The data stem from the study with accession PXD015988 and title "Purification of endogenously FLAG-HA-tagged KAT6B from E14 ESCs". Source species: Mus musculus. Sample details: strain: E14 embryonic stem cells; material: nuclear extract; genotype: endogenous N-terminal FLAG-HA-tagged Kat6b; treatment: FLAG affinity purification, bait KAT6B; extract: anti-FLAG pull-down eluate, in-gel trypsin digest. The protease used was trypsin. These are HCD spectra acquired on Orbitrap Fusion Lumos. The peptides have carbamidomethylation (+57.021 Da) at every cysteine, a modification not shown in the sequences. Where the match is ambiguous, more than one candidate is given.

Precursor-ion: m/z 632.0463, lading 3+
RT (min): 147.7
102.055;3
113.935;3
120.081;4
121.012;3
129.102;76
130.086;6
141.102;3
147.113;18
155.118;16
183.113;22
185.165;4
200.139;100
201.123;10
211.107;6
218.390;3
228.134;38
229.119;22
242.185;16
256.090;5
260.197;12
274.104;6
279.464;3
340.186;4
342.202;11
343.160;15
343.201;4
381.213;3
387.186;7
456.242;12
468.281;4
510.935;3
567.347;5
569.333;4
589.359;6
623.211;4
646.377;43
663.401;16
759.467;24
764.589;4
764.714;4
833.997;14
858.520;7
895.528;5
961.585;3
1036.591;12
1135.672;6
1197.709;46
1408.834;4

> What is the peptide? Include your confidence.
{"NLDLLKPLEVLGSEILK": "99%"}

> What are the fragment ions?
147.113: y(1) | 260.197: y(2) | 589.359: y(5) | 646.377: y(6) | 759.467: y(7) | 858.520: y(8) | 1197.709: y(11) | 663.401: y(12)²⁺ | 833.997: y(15)²⁺ | 228.134: b(2) | 343.160: b(3) | 456.242: b(4) | 569.333: b(5) | 1036.591: b(9) | 1135.672: b(10) | 129.102: y(1)-H2O | 130.086: y(1)-NH3 | 242.185: y(2)-H2O | 211.107: b(2)-NH3 | 200.139: a(2) | 201.123: internal LD-CO | 229.119: internal LD | 256.090: internal GSE-H2O | 274.104: internal GSE | 340.186: internal PLE | 342.202: internal LDL | 387.186: internal LGSE | 468.281: internal KPLE | 102.055: imm(E)

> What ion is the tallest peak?
m/z 200.139 represents a(2), namely the first 2 residues (NL), charge 1+, minus CO.

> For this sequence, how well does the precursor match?
The m/z calculates to 632.0468, so the error is -0.8 ppm.

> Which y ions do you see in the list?
y1, y2, y5, y6, y7, y8, y11, y12 and y15.

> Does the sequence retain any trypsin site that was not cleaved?
No, none.